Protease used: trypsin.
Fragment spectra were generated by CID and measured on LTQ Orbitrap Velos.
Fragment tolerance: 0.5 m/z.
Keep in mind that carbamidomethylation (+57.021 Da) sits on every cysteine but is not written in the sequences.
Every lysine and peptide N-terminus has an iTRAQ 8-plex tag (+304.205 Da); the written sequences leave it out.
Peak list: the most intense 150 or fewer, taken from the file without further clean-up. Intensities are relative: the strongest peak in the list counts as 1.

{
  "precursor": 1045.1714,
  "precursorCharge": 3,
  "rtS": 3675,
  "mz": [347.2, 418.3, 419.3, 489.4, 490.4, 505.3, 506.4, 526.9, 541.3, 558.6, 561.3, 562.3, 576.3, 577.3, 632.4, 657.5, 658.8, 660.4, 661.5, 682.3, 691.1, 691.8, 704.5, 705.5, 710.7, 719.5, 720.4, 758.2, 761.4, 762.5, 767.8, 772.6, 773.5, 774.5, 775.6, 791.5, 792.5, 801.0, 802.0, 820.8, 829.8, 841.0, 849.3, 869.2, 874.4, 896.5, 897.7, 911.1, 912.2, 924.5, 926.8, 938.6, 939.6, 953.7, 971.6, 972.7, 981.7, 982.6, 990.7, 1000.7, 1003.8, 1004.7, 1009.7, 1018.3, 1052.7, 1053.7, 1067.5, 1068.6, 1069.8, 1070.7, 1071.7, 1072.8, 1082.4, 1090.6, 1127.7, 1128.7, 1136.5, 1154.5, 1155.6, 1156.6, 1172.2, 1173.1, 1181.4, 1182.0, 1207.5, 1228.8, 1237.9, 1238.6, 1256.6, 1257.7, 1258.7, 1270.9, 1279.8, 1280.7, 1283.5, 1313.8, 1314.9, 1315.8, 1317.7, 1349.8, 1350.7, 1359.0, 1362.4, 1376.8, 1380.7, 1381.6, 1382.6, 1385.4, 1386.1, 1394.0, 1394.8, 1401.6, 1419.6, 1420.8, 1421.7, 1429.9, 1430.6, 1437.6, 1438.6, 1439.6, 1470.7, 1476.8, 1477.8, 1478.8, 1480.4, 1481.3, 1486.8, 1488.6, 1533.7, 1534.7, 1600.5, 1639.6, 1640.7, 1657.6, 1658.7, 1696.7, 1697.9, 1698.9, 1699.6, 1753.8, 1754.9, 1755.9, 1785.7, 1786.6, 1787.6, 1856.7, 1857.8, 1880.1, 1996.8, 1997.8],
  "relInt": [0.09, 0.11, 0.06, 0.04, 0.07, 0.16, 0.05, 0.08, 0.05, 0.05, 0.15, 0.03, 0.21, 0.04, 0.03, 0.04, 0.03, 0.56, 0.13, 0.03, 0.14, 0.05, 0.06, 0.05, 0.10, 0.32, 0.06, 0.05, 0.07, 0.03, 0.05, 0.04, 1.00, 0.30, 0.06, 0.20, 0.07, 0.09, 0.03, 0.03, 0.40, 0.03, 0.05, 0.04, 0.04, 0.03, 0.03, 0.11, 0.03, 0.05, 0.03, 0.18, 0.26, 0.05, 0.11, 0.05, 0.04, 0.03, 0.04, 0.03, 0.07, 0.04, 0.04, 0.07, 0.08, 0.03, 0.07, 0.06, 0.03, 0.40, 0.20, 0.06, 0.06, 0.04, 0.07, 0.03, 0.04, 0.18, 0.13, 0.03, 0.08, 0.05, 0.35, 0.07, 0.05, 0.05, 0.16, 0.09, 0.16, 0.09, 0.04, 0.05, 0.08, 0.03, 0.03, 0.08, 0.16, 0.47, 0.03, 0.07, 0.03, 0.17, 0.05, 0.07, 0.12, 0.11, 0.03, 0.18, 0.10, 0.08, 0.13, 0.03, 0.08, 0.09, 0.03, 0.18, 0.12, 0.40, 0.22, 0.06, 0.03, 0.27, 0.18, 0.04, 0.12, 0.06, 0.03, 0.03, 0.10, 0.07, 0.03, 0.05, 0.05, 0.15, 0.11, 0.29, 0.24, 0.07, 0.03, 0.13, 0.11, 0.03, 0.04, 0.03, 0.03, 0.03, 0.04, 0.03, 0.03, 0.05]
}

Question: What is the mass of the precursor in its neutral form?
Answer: 3132.492 Da, obtained as 3 × (m/z − 1.00728).

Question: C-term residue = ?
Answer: R, that is, arginine.

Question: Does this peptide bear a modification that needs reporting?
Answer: Yes, it has oxidation on M20.

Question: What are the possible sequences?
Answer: NAAVLPTVGEGYGYGPESEM(+15.99)SQASAATR, 99%

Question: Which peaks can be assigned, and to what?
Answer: b5 = 773.5 | b4 = 660.4 | y16^2 = 829.8 | b8 = 1070.7 | y14 = 1437.6 | y23^2 = 1181.4 | y14^2 = 719.5 | b5 isotope = 774.5 | b12 = 1476.8 | y18^2 = 939.6 | y14 isotope = 1438.6 | y6 = 576.3 | b8 isotope = 1071.7 | y8 = 791.5 | y11 = 1154.5 | b26^2 = 1429.9 | b25-18^2 = 1385.4 | b12 isotope = 1477.8 | b24^2 = 1359.0 | y24^2 = 1237.9 | y5 = 505.3 | b10 = 1256.6 | y16 = 1657.6 | b3 = 561.3 | y13^2 = 691.1 | y11 isotope = 1155.6 | b15 = 1753.8 | b4 isotope = 661.5 | b27^2 = 1480.4 | y13 = 1380.7 | b15 isotope = 1754.9 | b7 = 971.6 | y13 isotope = 1381.6 | y17^2 = 911.1 | y16 isotope = 1658.7 | y4 = 418.3 | b13 = 1533.7 | b10 isotope = 1257.7 | y3 = 347.2 | b26-18^2 = 1420.8 | y15^2 = 801.0 | b22^2 = 1279.8 | y14-18 = 1419.6 | b20^2 or y23-18^2 = 1172.2 | b11 = 1313.8 | b8-18 = 1052.7 | b13 isotope = 1534.7 | y8 isotope = 792.5 | y10 = 1067.5 | b9 = 1127.7 | b2 = 490.4 | y7 = 704.5 | y5 isotope = 506.4 | b7 isotope = 972.7 | y6 isotope = 577.3 | y12 = 1283.5 | b3 isotope = 562.3 | b9 isotope = 1128.7

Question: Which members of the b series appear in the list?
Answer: b2, b3, b4, b5, b7, b8, b9, b10, b11, b12, b13, b15, b22, b24, b26 and b27.

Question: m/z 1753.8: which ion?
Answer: The peak at m/z 1753.8 is b15: the first 15 residues (NAAVLPTVGEGYGYG), charge 1+.